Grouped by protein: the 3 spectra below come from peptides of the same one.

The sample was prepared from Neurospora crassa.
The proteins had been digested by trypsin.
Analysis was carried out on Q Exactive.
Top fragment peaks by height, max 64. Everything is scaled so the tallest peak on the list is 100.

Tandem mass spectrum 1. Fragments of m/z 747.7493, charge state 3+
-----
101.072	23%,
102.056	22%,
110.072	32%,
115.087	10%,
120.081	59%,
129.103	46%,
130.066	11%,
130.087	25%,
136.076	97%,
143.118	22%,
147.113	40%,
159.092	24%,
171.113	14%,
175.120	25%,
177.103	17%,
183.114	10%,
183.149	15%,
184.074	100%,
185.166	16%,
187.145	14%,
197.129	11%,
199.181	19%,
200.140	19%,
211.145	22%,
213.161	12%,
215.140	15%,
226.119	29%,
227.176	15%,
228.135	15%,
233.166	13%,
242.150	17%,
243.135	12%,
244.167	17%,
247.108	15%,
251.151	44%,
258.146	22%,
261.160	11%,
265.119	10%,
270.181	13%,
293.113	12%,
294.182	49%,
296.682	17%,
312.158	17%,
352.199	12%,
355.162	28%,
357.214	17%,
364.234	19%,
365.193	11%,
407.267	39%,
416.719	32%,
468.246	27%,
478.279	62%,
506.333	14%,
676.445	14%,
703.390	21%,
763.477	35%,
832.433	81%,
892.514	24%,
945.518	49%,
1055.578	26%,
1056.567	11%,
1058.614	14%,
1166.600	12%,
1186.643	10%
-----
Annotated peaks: 101.072 [imm(Q)] | 102.056 [imm(E)] | 110.072 [imm(H)] | 120.081 [imm(F)] | 129.103 [y1-H2O] | 130.087 [y1-NH3] | 136.076 [imm(Y)] | 143.118 [int GL-CO] | 147.113 [y1] | 171.113 [int GL] | 185.166 [int LV-CO] | 199.181 [int LL-CO] | 200.140 [int LN-CO] | 213.161 [int LV] | 215.140 [int EL-CO] | 226.119 [int PQ] | 227.176 [int LL] | 228.135 [int LN] | 233.166 [int IF-CO] | 242.150 [int LQ] | 243.135 [int EL] | 251.151 [b2] | 258.146 [int SGL] | 261.160 [int IF] | 265.119 [int YE-CO] | 270.181 [int GLV] | 293.113 [int YE] | 294.182 [y2] | 352.199 [b6^2] | 355.162 [int PQE] | 357.214 [int SGLV] | 364.234 [b3] | 365.193 [int HLN] | 407.267 [y3] | 416.719 [b7^2] | 468.246 [int PQEL] | 478.279 [b4] | 506.333 [y4] | 676.445 [y6] | 703.390 [b6] | 763.477 [y7] | 832.433 [b7] | 892.514 [y8] | 945.518 [b8] | 1055.578 [y9] | 1058.614 [b9] | 1166.600 [y10-NH3]
Matches:
- LHLNPQELLQYESGLVIFK (confident, 99%)

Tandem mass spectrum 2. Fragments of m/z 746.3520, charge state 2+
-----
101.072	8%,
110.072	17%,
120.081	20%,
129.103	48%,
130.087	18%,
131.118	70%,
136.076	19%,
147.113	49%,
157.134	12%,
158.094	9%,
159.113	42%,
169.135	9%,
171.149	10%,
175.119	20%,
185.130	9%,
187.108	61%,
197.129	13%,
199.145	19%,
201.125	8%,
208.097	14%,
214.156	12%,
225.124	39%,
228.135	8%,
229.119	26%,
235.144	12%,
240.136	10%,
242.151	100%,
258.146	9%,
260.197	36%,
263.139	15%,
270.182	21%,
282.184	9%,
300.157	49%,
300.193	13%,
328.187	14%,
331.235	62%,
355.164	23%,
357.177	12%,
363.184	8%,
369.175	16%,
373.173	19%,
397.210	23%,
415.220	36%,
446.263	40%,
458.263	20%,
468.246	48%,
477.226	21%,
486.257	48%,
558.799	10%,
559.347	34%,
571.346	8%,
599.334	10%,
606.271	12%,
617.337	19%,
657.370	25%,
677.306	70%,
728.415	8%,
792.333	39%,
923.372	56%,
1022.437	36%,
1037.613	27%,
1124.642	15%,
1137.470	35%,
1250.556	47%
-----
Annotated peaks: 101.072 [imm(Q)] | 158.094 [y1-NH3] | 175.119 [y1] | 214.156 [a2] | 225.124 [b2-NH3] | 242.151 [b2] | 328.187 [int LDV] | 357.177 [int QLD] | 363.184 [y3] | 477.226 [y4] | 606.271 [y5] | 677.306 [y6] | 792.333 [y7] | 923.372 [y8] | 1022.437 [y9] | 1137.470 [y10] | 1250.556 [y11]
Matches:
- LQLDVMDAENMGR (confident, 99%)

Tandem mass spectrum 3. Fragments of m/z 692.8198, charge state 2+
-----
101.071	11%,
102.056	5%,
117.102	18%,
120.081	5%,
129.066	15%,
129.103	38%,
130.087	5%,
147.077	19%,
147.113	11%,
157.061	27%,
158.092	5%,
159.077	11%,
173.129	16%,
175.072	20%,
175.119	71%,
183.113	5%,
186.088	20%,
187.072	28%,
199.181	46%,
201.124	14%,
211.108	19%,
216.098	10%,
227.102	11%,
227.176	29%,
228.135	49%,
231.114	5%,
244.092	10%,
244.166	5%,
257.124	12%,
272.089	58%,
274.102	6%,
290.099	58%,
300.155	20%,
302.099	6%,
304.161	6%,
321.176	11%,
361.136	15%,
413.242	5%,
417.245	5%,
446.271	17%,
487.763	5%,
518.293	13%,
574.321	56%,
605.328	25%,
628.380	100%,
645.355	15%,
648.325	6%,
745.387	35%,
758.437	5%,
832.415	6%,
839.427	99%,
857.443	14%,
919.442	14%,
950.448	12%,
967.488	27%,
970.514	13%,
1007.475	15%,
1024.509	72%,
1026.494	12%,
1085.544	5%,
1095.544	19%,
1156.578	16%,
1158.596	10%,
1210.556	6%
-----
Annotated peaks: 101.071 [imm(Q)] | 102.056 [imm(E)] | 120.081 [imm(F)] | 129.066 [int AG] | 147.077 [a2] | 157.061 [b2-H2O] | 158.092 [y1-NH3] | 159.077 [int DA-CO] | 175.072 [b2] | 175.119 [y1] | 186.088 [int GQ] | 187.072 [int DA] | 244.092 [int DAG] | 257.124 [int AGQ] | 272.089 [b3-H2O] | 274.102 [int SDA] | 290.099 [b3] | 304.161 [y2] | 361.136 [b4] | 417.245 [y3] | 518.293 [y4] | 605.328 [y5] | 839.427 [y7] | 950.448 [y8-NH3] | 967.488 [y8] | 1007.475 [y9-NH3] | 1024.509 [y9] | 1095.544 [y10] | 1210.556 [y11]
Matches:
- SSDAGQFSSTLER (confident, 99%)

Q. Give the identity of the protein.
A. Transmembrane protein (NCU03263, Q7SEG5).

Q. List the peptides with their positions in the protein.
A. LQLDVMDAENMGR (794-806), SSDAGQFSSTLER (894-906), LHLNPQELLQYESGLVIFK (947-965).

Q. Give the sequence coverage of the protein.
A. 3%, that is 45 of 1493 residues.